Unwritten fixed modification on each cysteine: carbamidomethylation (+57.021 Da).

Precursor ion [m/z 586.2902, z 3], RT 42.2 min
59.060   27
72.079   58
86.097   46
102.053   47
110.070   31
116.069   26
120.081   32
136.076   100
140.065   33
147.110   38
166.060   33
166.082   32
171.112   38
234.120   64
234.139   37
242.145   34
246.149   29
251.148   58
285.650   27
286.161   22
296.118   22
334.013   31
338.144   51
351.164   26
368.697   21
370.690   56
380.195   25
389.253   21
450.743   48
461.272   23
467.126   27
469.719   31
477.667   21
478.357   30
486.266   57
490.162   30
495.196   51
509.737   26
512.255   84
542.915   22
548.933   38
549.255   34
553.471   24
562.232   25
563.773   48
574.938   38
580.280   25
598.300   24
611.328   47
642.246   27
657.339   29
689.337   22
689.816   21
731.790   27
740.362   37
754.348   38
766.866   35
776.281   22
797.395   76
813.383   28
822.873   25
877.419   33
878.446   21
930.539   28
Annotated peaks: y4 at 512.26 | y5 +V at 611.33 | y6 +E at 740.36 | y6^2+ at 370.69 | y7 +G at 797.40 | y10^2+ +SQF at 580.28 | y12^2+ +AF at 689.34 | b2 +LH at 251.15 | b3 +E at 380.20 | b5 +AF at 598.30 | b7 +SQ at 813.38 | int. HEA at 338.14 | immonium V at 72.08 | immonium L/I at 86.10 | immonium H at 110.07 | immonium F at 120.08
Assignment: LHEAFSQFGEVEHAR (fairly high)
PTMs: none
Formula: C78H113N23O24
Precursor neutral mass: 1755.849 Da
Stretches of unproven order: L1-H2, A4-F5, S6-Q7, E12-R15

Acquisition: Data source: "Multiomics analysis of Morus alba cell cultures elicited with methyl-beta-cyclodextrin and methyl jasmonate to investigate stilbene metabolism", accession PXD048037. The analysed material came from Morus alba. The sample: material: suspension culture cells; extract: total protein, phenol extraction, tryptic digest. Enzyme used for proteolysis: trypsin. Spectra were acquired by CID fragmentation; the instrument was 6550 iFunnel Q-TOF LC/MS.